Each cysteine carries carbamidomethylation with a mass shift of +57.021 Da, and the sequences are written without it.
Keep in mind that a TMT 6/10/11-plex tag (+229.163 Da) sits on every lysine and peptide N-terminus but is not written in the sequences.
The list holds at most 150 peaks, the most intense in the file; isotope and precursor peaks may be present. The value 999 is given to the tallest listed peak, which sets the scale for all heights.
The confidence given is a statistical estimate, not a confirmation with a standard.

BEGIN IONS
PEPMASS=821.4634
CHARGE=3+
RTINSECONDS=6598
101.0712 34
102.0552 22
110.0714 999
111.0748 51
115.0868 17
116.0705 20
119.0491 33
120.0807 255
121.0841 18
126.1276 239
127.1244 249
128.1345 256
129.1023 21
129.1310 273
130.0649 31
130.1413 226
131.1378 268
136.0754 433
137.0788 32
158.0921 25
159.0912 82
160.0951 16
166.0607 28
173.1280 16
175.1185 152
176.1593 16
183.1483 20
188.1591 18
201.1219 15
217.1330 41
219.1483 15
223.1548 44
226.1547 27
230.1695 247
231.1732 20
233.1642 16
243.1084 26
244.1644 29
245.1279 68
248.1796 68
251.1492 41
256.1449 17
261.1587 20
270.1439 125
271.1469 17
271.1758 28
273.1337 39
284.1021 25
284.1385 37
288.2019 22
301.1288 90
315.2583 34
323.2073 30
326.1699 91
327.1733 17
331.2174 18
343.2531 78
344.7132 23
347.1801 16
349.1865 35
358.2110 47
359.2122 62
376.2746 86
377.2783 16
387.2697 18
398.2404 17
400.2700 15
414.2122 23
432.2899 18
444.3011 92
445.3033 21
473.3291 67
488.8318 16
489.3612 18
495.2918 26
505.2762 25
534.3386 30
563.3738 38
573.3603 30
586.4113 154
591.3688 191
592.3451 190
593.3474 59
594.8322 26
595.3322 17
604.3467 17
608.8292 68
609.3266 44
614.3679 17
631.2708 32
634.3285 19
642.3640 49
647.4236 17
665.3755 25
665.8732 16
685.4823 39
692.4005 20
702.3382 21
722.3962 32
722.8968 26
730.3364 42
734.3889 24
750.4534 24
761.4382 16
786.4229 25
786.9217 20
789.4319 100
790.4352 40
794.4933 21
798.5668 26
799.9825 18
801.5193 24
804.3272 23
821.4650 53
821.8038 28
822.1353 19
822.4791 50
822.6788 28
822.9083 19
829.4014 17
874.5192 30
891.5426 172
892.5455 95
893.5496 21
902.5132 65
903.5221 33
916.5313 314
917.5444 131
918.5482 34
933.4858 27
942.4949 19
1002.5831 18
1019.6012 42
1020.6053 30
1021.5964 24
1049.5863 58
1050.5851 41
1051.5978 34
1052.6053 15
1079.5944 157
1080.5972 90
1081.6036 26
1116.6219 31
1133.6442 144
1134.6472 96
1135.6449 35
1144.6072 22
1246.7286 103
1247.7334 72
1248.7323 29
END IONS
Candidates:
  LTFPLDYHLNQPFIFVLR (confident, 99%)
Elemental formula: C118[13C]4H181N26[15N]O27
Calculated monoisotopic mass: 2461.3725 Da
Precursor error: -1.7 ppm
Share of listed intensity explained: 72%
Source protein: Pigment epithelium-derived factor (SERPINF1, Q95121)
Residues: 380-397
Taxon: Bos taurus
Neutral mass: 2461.368 Da
Order not shown by the fragments: P4-D6
Fragment ions: {"101.0712": "imm(Q)", "110.0714": "imm(H)", "111.0748": "imm(H) isotope", "120.0807": "imm(F)", "121.0841": "imm(F) isotope", "126.1276": "reporter", "127.1244": "reporter", "128.1345": "reporter", "129.1310": "reporter", "130.1413": "reporter", "131.1378": "reporter", "136.0754": "imm(Y)", "137.0788": "imm(Y) isotope", "158.0921": "y1-NH3", "175.1185": "y1", "217.1330": "int FP-CO", "223.1548": "int HL-CO", "230.1695": "cleaved tag", "231.1732": "cleaved tag isotope", "233.1642": "int FI-CO", "243.1084": "int NQ", "245.1279": "int FP", "251.1492": "int HL", "261.1587": "int FI", "271.1758": "y2-NH3", "273.1337": "int YH-CO", "288.2019": "y2", "301.1288": "int YH", "315.2583": "a1", "326.1699": "int PLD", "327.1733": "int PLD isotope", "343.2531": "b1", "358.2110": "int FPL", "387.2697": "y3", "414.2122": "int YHL", "444.3011": "b2", "445.3033": "b2 isotope", "505.2762": "int PFIF", "534.3386": "y4", "563.3738": "a3", "573.3603": "b3-H2O", "591.3688": "b3", "604.3467": "int PFIFV", "608.8292": "b8++", "609.3266": "b8++ isotope", "647.4236": "y5", "665.3755": "b9++", "665.8732": "b9++ isotope", "692.4005": "y11++", "722.3962": "b10++", "722.8968": "b10++ isotope", "786.4229": "b11++", "786.9217": "b11++ isotope", "794.4933": "y6", "821.4650": "precursor+++", "821.8038": "precursor+++ isotope", "822.1353": "precursor+++ 2nd isotope", "874.5192": "y7-NH3", "891.5426": "y7", "892.5455": "y7 isotope", "893.5496": "y7 2nd isotope", "916.5313": "b6", "1002.5831": "y8-NH3", "1019.6012": "y8", "1020.6053": "y8 isotope", "1051.5978": "a7", "1052.6053": "a7 isotope", "1079.5944": "b7", "1080.5972": "b7 isotope", "1081.6036": "b7 2nd isotope", "1116.6219": "y9-NH3", "1133.6442": "y9", "1134.6472": "y9 isotope", "1135.6449": "y9 2nd isotope", "1246.7286": "y10", "1247.7334": "y10 isotope", "1248.7323": "y10 2nd isotope"}

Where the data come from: The sample derives from Bos taurus. BCA protein assay; 35 µg protein reduced (DTT), alkylated (IAA), acetone-precipitated, trypsin-digested; TMT sixplex labelling with pooled internal standard; DDA LC-MS/MS on Q Exactive. The protease used was trypsin. The spectra were recorded on Q Exactive.